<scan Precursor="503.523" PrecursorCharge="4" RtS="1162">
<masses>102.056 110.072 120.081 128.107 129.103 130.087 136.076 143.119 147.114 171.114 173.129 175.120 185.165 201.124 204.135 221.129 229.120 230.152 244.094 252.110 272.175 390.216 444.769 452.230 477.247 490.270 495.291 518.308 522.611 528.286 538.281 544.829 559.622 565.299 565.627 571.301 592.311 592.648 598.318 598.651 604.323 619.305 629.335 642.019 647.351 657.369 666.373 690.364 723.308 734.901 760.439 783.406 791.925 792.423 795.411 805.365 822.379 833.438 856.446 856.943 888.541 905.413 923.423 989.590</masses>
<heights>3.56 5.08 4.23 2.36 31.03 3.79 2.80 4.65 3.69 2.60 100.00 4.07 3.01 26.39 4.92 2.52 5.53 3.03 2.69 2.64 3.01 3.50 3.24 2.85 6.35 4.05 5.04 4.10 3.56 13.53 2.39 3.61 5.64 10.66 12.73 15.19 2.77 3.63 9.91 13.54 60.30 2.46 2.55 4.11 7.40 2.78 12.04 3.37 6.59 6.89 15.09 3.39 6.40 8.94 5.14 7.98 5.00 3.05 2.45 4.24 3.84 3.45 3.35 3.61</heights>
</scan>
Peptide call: SLVENHGGEVTKLEKWGK
ID confidence: 99%
Modifications: none
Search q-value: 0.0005
Neutral mass: 2010.063 Da
Residues the ladder does not order: G7-E9
Interpreted peaks:
  102.06 E immonium
  110.07 H immonium
  129.10 y1-H2O
  130.09 y1-NH3
  147.11 y1
  173.13 a2
  201.12 b2
  204.14 y2
  229.12 internal VE
  230.15 internal TK
  244.09 internal EN
  252.11 internal NH
  390.22 y3
  444.77 y7++
  490.27 y13+++
  495.29 y8++
  518.31 y4
  528.29 y14+++
  544.83 y9++
  571.30 y15+++
  604.32 y16+++
  629.34 y5-H2O
  642.02 y17+++
  647.35 y5
  657.37 y12-H2O++
  666.37 y12++
  734.90 y13++
  760.44 y6
  783.41 y14-NH3++
  791.93 y14++
  792.42 y14++ isotope
  856.45 y15++
  856.94 y15++ isotope
  888.54 y7
  905.41 b9-H2O
  923.42 b9
  989.59 y8

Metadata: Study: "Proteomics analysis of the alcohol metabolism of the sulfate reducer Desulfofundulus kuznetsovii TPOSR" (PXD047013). The biological source of the sample is Desulfofundulus sp. TPOSR. Sample conditions: strain: TPOSR (DSM 110707); genome: GCF_011393055.1; material: cells; treatment: methanol (20 mM) as electron donor; time: mid-exponential phase. Digest: trypsin. Run on Orbitrap Exploris 480, fragmented with HCD.